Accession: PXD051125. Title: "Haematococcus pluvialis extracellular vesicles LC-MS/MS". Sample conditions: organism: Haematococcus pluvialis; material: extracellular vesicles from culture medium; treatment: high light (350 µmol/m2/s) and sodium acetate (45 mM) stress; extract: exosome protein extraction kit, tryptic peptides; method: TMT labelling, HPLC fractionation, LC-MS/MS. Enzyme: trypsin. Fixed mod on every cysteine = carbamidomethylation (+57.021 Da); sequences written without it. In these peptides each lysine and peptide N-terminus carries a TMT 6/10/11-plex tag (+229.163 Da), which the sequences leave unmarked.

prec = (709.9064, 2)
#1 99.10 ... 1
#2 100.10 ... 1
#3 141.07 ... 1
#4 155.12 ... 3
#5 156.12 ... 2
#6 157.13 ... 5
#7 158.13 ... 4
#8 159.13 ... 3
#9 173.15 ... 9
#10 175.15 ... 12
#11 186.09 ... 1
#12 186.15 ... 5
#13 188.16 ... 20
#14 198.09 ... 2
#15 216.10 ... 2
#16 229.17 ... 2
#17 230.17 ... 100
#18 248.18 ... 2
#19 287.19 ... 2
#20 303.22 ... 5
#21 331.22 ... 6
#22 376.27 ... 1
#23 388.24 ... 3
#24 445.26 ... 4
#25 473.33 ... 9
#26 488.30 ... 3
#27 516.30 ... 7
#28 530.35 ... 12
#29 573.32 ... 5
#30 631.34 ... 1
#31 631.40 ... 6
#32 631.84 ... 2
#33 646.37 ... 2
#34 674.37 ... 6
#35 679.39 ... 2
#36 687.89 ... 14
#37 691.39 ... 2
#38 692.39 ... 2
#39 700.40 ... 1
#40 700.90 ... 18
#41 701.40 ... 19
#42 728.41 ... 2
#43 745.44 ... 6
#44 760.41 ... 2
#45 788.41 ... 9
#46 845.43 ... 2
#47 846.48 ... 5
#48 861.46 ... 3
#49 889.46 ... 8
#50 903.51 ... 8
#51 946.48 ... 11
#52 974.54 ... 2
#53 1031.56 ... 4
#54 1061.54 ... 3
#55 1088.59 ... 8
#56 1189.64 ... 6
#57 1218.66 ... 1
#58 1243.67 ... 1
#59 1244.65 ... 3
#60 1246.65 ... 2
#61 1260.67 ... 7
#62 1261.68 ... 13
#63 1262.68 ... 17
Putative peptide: TGGAGTNTGPK
Conf.: firm, 99%
Modifications: only the fixed ones
Chemical formula: C54[13C]8H105N15[15N]2O20
Monoisotopic mass: 1417.7931 Da
Error: +3.6 ppm
Explained intensity: 64%
Bonds covered: 10 of 10
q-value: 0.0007
Observed mass: 1417.798 Da
Residues the ladder does not order: none
Annotation: {"186.09": "internal GGA", "230.17": "tag ion", "303.22": "a1", "331.22": "b1", "376.27": "y1", "388.24": "b2", "445.26": "b3", "473.33": "y2", "488.30": "a4", "516.30": "b4", "530.35": "y3", "573.32": "b5", "631.40": "y4", "646.37": "a6", "674.37": "b6", "700.90": "precursor-H2O++", "701.40": "precursor-H2O++ isotope", "728.41": "y5-NH3", "745.44": "y5", "760.41": "a7", "788.41": "b7", "846.48": "y6", "861.46": "a8", "889.46": "b8", "903.51": "y7", "946.48": "b9", "974.54": "y8", "1031.56": "y9", "1088.59": "y10"}